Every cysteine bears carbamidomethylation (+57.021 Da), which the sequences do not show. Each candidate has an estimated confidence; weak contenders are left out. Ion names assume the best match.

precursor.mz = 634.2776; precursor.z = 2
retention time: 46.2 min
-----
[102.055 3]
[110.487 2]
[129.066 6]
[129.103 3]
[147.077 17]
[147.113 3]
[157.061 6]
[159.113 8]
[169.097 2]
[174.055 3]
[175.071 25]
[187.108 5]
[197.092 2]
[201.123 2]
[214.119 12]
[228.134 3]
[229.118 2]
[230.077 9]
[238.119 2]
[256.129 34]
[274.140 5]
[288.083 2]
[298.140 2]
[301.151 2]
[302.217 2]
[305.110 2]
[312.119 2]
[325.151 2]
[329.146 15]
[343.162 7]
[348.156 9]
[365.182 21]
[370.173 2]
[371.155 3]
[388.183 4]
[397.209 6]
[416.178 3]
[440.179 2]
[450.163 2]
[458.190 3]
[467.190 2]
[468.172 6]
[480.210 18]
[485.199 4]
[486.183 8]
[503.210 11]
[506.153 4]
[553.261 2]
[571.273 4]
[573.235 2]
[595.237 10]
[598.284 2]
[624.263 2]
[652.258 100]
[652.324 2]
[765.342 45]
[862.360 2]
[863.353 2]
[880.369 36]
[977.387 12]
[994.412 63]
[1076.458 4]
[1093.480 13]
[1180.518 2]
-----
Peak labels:
147.113 → y1 +K
365.182 → y2 +W[+31.9898]
480.210 → y3 +D
595.237 → y4 +D
652.258 → y5 +G
765.342 → y6 +I
880.369 → y7 +D
994.412 → y8 +N
1093.480 → y9 +V
1180.518 → y10 +S
175.071 → b2 +SS
274.140 → b3 +V
388.183 → b4 +N
503.210 → b5 +D
129.103 → y1-H2O
348.156 → y2-NH3
862.360 → y7-H2O
977.387 → y8-NH3
1076.458 → y9-NH3
157.061 → b2-H2O
256.129 → b3-H2O
370.173 → b4-H2O
371.155 → b4-NH3
485.199 → b5-H2O
486.183 → b5-NH3
598.284 → b6-H2O
147.077 → a2
159.113 → int SV-CO
169.097 → int SV-H2O
187.108 → int SV
201.123 → int DI-CO
214.119 → int VN
229.118 → int DI
230.077 → int ND
288.083 → int GDD
301.151 → int SVN
329.146 → int VND
343.162 → int NDI
416.178 → int SVND
506.153 → int GDDW[+31.9898]
Suggested sequence: SSVNDIGDDW[+31.9898]K [very likely, 90%]
Elemental formula: C52H78N14O23
Theoretical neutral mass: 1266.5364 Da
Backbone bonds with an ion: 10 of 10
Protein match: Avidin (AVD, P02701)
Organism: Gallus gallus

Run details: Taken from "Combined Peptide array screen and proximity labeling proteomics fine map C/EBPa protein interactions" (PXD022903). Sample organism: Homo sapiens. Protease used: trypsin. Which fragmentation method? HCD.